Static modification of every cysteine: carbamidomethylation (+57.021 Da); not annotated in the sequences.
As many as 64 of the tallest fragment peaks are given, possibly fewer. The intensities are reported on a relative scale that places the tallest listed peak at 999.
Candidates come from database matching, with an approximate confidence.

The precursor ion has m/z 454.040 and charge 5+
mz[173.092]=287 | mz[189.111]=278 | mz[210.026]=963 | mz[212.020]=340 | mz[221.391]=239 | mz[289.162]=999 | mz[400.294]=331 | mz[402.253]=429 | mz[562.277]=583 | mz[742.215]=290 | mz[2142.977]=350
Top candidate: TADNRIIDHIQAVKECIGGR
Conf.: weak, 60%
Lower-ranked matches: none of these - weak, 40%
Identified fragments: 173.092 b2; 289.162 y3; 402.253 y4; 562.277 y5

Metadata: The study covers Leishmania tarentolae and Trypanosoma cruzi cruzi. The digestion used trypsin. The instrument in this experiment was Q Exactive.